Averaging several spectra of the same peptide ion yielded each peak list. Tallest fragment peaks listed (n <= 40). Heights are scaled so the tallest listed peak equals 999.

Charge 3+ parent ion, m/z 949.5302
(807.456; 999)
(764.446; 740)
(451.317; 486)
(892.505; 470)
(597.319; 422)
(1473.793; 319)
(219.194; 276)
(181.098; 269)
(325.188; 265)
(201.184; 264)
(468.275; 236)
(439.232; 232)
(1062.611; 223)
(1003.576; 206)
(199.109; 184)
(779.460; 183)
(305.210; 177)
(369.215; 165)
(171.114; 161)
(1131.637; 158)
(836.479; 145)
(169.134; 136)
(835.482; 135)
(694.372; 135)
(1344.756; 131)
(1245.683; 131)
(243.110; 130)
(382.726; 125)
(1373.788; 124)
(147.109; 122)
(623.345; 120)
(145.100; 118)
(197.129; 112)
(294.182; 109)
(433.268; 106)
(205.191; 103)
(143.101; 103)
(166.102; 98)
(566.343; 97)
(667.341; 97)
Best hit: [+304.2054]-YEPIPVQNVEPTLGIGAPTDK[+304.2054] (confidence 99%)
Calculated mass: 2845.5687 Da
Backbone bonds with an ion: 15 of 20
Protein: tRNA hydroxylation protein P (trhP, P76403)
Position in protein: 218-238
Residues the ladder does not order: P5-V6, P11-L13, G14-I15, P18-T19
Peak annotations:
- internal-PV-CO, 169.134
- internal-LG, 171.114
- internal-PT-H2O, 181.098
- internal-PV, 197.129
- internal-PT, 199.109
- internal-QN, 243.110
- cleaved tag, 305.210
- internal-PVQ, 325.188
- internal-PTLG, 369.215
- y4 2+, 382.726
- internal-PVQN, 439.232
- y1, 451.317
- b1, 468.275
- y2, 566.343
- b2, 597.319
- internal-PVQNVE, 667.341
- b3, 694.372
- y4, 764.446
- a4, 779.460
- b4, 807.456
- y5, 835.482
- y5 isotope, 836.479
- y6, 892.505
- b6, 1003.576
- y8, 1062.611
- b7, 1131.637
- b8, 1245.683
- b9, 1344.756
- y11, 1373.788
- b10, 1473.793

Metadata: Species sampled: Escherichia coli. The fragmentation method was HCD.